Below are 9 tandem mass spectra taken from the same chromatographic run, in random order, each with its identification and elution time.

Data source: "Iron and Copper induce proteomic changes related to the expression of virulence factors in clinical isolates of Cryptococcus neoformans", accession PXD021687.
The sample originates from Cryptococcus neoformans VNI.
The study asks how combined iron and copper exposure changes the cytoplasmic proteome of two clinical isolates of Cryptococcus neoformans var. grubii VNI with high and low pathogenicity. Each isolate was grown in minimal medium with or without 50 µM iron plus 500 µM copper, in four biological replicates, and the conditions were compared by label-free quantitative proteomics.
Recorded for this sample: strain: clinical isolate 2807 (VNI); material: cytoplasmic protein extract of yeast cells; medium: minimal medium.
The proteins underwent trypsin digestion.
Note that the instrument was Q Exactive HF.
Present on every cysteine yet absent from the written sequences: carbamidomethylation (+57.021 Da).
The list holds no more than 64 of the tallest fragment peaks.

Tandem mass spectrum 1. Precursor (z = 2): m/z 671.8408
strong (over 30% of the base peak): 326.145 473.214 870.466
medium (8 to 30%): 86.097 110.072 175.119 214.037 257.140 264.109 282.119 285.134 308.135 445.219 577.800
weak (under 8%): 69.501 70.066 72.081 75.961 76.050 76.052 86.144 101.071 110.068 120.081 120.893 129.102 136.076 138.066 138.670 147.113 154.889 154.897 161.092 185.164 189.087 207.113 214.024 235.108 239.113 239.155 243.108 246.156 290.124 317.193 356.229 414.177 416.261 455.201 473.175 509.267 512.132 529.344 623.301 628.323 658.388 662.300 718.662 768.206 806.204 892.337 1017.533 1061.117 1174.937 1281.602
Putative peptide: STHFPDEIVAAR (99%)
Peak annotations:
- y1, 175.119
- y2, 246.156
- y3, 317.193
- y4, 416.261
- y5, 529.344
- y6, 658.388
- y8, 870.466
- y9, 1017.533
- y9^2, 509.267
- y10^2, 577.800
- y11^2, 628.323
- b2, 189.087
- b3, 326.145
- b4, 473.214
- b3-H2O, 308.135
- b4-H2O, 455.201
- a2, 161.092
- a4, 445.219
- int TH, 239.113
- int HF-CO, 257.140
- int HF, 285.134
- imm. P, 70.066
- imm. V, 72.081
- imm. L/I, 86.097
- imm. H, 110.072
- imm. F, 120.081
tR = 55.4 min

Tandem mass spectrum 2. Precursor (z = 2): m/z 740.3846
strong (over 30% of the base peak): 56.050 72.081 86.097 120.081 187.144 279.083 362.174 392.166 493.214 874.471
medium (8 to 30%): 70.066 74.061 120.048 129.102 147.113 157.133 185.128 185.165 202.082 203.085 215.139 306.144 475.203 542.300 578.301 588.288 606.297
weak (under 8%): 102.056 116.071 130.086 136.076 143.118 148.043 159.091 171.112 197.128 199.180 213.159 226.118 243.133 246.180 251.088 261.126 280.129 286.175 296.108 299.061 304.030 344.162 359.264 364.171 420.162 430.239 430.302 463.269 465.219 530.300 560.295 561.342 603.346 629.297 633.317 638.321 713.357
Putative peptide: TLM(+15.99)MLPTDMALVK (99%)
Peak annotations:
- y1, 147.113
- y2, 246.180
- y3, 359.264
- y4, 430.302
- y5, 561.342
- y8, 874.471
- y11^2, 633.317
- b2, 215.139
- b3, 362.174
- b4, 493.214
- b5, 606.297
- y1-H2O, 129.102
- y1-NH3, 130.086
- b2-H2O, 197.128
- b3-H2O, 344.162
- b4-H2O, 475.203
- b5-CH4SO, 542.300
- b5-H2O, 588.288
- a1, 74.061
- a2, 187.144
- a4, 465.219
- a5, 578.301
- int AL-CO, 157.133
- int AL, 185.128
- int LV-CO, 185.165
- int MA, 203.085
- int LV, 213.159
- int M(+15.99)M-CO, 251.088
- int LM(+15.99), 261.126
- int M(+15.99)M, 279.083
- int LM(+15.99)M, 392.166
- int PTDMAL, 629.297
- imm. P, 70.066
- imm. V, 72.081
- imm. L/I, 86.097
tR = 103.2 min

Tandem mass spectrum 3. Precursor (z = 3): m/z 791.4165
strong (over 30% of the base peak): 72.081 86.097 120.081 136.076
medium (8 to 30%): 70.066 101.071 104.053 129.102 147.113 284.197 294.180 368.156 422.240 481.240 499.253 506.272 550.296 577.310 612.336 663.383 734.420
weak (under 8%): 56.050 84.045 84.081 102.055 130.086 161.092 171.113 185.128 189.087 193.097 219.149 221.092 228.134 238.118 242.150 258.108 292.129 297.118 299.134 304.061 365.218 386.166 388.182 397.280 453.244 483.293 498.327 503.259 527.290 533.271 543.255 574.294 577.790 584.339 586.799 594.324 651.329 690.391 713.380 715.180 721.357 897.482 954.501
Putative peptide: EGAGALLTGFGPTFVGYAIQGAFK (99%)
Peak annotations:
- y1, 147.113
- y2, 294.180
- y3, 365.218
- y4, 422.240
- y5, 550.296
- y6, 663.383
- y7, 734.420
- y8, 897.482
- y9, 954.501
- y10^2, 527.290
- b3, 258.108
- b5, 386.166
- b6, 499.253
- b7, 612.336
- b8, 713.380
- y1-H2O, 129.102
- y1-NH3, 130.086
- y5-NH3, 533.271
- b4-H2O, 297.118
- b5-H2O, 368.156
- b6-H2O, 481.240
- b7-H2O, 594.324
- a1, 102.055
- a7, 584.339
- int AL, 185.128
- int GY-CO, 193.097
- int GY, 221.092
- int IQ, 242.150
- int GYA, 292.129
- imm. P, 70.066
- imm. V, 72.081
- imm. E-H2O, 84.045
- imm. K-NH3, 84.081
- imm. L/I, 86.097
- imm. Q, 101.071
- imm. F, 120.081
- imm. Y, 136.076
tR = 176.2 min

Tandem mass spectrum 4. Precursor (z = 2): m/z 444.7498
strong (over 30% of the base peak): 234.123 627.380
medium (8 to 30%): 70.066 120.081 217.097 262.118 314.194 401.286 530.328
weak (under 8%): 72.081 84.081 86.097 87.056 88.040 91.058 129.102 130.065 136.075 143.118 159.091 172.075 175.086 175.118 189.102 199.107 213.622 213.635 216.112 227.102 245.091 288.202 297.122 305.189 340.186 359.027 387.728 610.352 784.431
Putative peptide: NFPEILR (99%)
Peak annotations:
- y1, 175.118
- y2, 288.202
- y3, 401.286
- y4, 530.328
- y5, 627.380
- y5^2, 314.194
- y6^2, 387.728
- b2, 262.118
- y5-NH3, 610.352
- y5-H2O^2, 305.189
- b2-NH3, 245.091
- a1, 87.056
- a2, 234.123
- int PE-CO, 199.107
- int PE, 227.102
- int PEI, 340.186
- imm. P, 70.066
- imm. L/I, 86.097
- imm. F, 120.081
tR = 74.0 min

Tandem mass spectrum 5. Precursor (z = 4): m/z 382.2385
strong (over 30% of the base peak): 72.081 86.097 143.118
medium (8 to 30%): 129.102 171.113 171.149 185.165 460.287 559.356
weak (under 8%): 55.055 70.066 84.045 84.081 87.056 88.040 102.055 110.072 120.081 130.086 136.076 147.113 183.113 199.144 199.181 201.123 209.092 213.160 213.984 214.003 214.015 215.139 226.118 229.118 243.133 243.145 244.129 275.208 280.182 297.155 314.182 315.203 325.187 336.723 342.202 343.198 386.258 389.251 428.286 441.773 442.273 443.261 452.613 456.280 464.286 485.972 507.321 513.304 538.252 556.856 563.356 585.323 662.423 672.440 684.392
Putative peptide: AVDKVLEVLVANKK (99%)
Peak annotations:
- y1, 147.113
- y2, 275.208
- y3, 389.251
- y4, 460.287
- y5, 559.356
- y5^2, 280.182
- y6, 672.440
- y6^2, 336.723
- y7^2, 386.258
- y9^2, 507.321
- y10^2, 556.856
- y12^3, 452.613
- b2, 171.113
- b5, 513.304
- y1-H2O, 129.102
- y1-NH3, 130.086
- y4-NH3, 443.261
- y8-H2O^2, 441.773
- a2, 143.118
- int VL-CO, 185.165
- int EV-CO, 201.123
- int VL, 213.160
- int LE-CO, 215.139
- int EV, 229.118
- int LE, 243.133
- int NK, 243.145
- int DK, 244.129
- int ANK, 314.182
- int VLE, 342.202
- int VDK, 343.198
- int DKVL, 456.280
- imm. V, 72.081
- imm. E-H2O, 84.045
- imm. K-NH3, 84.081
- imm. L/I, 86.097
- imm. N, 87.056
- imm. D, 88.040
- imm. E, 102.055
tR = 70.2 min

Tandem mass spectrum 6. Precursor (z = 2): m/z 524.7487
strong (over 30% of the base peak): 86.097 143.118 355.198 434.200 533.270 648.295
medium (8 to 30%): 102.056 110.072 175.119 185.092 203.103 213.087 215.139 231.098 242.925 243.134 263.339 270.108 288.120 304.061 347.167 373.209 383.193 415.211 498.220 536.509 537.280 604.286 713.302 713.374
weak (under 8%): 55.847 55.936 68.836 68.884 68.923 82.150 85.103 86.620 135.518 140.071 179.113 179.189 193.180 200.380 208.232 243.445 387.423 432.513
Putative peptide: ETGIDVSGDR (99%)
Peak annotations:
- y1, 175.119
- y3, 347.167
- y4, 434.200
- y5, 533.270
- y6, 648.295
- b2, 231.098
- b3, 288.120
- b2-H2O, 213.087
- b3-H2O, 270.108
- b4-H2O, 383.193
- b5-H2O, 498.220
- a1, 102.056
- a2, 203.103
- imm. L/I, 86.097
tR = 34.0 min

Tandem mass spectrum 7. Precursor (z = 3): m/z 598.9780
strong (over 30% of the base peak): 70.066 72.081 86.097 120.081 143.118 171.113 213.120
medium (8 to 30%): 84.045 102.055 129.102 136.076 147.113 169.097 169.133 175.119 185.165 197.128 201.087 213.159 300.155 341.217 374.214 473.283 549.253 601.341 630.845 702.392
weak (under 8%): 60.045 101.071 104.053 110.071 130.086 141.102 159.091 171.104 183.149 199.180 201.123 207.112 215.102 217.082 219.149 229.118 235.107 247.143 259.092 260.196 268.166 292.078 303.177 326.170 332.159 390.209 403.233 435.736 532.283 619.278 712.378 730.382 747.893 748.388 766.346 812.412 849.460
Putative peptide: FRDLGLFSEEQVAQR (99%)
Peak annotations:
- y1, 175.119
- y2, 303.177
- y3, 374.214
- y4, 473.283
- y5, 601.341
- y6, 730.382
- b4, 532.283
- b6, 702.392
- b7, 849.460
- y6-H2O, 712.378
- imm. S, 60.045
- imm. V, 72.081
- imm. E-H2O, 84.045
- imm. L/I, 86.097
- imm. Q, 101.071
- imm. E, 102.055
- imm. F, 120.081
tR = 80.7 min

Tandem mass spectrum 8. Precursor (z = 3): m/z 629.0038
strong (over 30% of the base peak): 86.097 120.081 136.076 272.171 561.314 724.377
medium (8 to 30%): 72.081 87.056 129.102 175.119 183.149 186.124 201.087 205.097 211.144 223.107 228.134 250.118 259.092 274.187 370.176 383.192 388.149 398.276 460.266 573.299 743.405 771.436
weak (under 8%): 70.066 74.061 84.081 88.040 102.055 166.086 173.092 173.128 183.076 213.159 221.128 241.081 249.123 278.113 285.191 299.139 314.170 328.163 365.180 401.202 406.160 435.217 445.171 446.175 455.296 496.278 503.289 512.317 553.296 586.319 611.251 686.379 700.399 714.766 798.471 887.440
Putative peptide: GKVLGGSTALNYYTWVR (99%)
Peak annotations:
- y1, 175.119
- y2, 274.187
- y3, 460.266
- y4, 561.314
- y5, 724.377
- y6, 887.440
- b2, 186.124
- b3, 285.191
- b4, 398.276
- b5, 455.296
- b6, 512.317
- b8, 700.399
- b9, 771.436
- y6-H2O^2, 435.217
- int TA, 173.092
- int VL, 213.159
- int LN, 228.134
- int NY-CO, 250.118
- int NY, 278.113
- imm. V, 72.081
- imm. T, 74.061
- imm. K-NH3, 84.081
- imm. L/I, 86.097
- imm. N, 87.056
- imm. Y, 136.076
Probably mixed in: EALSLGISVDPR, 2+, precursor 628.84. Ions: b2 201.087, y2 272.171, b3 314.170, b4 401.202, y5 573.299, y6 686.379, y7 743.405
tR = 87.7 min

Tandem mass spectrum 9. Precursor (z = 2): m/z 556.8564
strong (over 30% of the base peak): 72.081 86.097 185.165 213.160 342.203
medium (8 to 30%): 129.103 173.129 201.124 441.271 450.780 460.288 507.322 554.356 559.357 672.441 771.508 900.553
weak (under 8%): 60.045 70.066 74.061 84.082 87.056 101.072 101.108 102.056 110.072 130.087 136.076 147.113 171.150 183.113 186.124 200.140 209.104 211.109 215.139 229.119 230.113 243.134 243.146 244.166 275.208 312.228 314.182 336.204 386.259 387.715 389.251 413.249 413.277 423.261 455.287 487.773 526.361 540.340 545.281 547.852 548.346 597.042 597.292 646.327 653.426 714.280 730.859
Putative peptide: VLEVLVANKK (99%)
Peak annotations:
- y1, 147.113
- y2, 275.208
- y3, 389.251
- y4, 460.288
- y5, 559.357
- y6, 672.441
- y7, 771.508
- y7^2, 386.259
- y8, 900.553
- y8^2, 450.780
- y9^2, 507.322
- b2, 213.160
- b3, 342.203
- b4, 441.271
- b5, 554.356
- b6, 653.426
- y1-H2O, 129.103
- y1-NH3, 130.087
- b4-H2O, 423.261
- a2, 185.165
- a4, 413.277
- a5, 526.361
- precursor-H2O^2, 547.852
- precursor-NH3^2, 548.346
- int EV-CO, 201.124
- int EV-H2O, 211.109
- int LE-CO, 215.139
- int EV, 229.119
- int LE, 243.134
- int NK, 243.146
- int VLV, 312.228
- int ANK, 314.182
- int VANK, 413.249
- int LEVL, 455.287
- imm. V, 72.081
- imm. K-NH3, 84.082
- imm. L/I, 86.097
- imm. N, 87.056
- imm. K, 101.108
- imm. E, 102.056
tR = 45.2 min